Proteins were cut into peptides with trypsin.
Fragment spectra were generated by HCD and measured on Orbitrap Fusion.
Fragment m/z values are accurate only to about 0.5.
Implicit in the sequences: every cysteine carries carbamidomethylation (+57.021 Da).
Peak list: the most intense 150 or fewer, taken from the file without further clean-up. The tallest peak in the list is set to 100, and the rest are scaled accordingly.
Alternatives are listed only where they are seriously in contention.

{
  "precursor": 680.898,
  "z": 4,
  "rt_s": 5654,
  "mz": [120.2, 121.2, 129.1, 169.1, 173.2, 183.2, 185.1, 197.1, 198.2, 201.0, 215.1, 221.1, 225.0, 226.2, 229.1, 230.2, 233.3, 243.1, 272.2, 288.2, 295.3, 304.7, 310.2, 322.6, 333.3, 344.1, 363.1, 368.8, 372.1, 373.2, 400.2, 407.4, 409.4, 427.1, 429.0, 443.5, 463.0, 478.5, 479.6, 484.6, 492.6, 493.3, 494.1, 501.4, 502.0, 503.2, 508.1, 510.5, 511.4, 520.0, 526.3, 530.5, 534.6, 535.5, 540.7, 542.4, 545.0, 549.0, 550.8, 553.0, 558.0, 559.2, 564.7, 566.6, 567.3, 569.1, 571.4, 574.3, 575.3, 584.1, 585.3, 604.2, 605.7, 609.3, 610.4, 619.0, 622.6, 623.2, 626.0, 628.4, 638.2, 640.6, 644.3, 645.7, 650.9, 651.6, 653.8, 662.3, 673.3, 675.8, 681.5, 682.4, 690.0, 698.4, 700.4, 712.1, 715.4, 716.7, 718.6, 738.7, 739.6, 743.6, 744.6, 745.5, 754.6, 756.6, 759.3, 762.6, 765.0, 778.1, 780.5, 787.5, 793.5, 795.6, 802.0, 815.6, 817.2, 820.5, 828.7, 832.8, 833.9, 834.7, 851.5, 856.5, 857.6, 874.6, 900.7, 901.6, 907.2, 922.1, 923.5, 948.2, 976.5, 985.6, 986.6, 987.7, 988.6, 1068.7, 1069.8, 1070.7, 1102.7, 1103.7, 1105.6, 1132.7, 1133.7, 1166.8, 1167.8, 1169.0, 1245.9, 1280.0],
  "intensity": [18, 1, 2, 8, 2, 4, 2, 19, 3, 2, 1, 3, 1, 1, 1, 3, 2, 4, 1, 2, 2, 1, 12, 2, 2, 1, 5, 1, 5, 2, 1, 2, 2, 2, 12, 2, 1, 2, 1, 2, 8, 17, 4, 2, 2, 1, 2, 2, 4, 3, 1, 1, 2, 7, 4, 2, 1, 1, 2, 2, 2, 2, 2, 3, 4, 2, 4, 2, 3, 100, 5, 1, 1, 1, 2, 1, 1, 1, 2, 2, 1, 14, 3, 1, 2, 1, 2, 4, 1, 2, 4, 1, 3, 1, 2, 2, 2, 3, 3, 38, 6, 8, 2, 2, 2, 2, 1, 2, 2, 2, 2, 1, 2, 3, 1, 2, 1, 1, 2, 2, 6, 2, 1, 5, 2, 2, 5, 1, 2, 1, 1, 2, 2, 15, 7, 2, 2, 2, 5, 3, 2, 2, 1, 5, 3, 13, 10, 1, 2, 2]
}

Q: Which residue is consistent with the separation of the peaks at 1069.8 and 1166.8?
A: A gap of 97.0 fits proline (P), residue mass 97.1.

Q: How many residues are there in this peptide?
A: 25 residues.

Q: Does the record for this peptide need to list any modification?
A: No, none to report.

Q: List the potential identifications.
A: RMPGTTVIEFLPVIPPGLARPAFLK
Confidence: confident

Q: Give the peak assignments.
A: 120.2 = imm(F) | 407.4 = y3 | 429.0 = b8 2+ | 493.3 = b9 2+ | 584.1 = y11 2+ | 640.6 = y12 2+ | 644.3 = b6 | 690.0 = y13 2+ | 738.7 = y14 2+ | 743.6 = b7 | 744.6 = b7 13C | 778.1 = b14 2+ | 856.5 = b8 | 857.6 = b8 13C | 985.6 = b9 | 1069.8 = y10 | 1070.7 = y10 13C | 1132.7 = b10 | 1133.7 = b10 13C | 1166.8 = y11 | 1167.8 = y11 13C

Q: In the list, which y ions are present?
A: y3, y10, y11, y12, y13 and y14.

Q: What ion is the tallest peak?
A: That's y11 2+ at m/z 584.1, in other words the last 11 residues (PPGLARPAFLK), charge 2+.

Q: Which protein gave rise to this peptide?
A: 1-acyl-sn-glycerol-3-phosphate acyltransferase (BK022_10400, A0A1S1P637), residues 194 to 218 (not unique: other genes encoding it, 1).

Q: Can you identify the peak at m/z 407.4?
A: m/z 407.4, ion y3, the last 3 residues (FLK), charge 1+.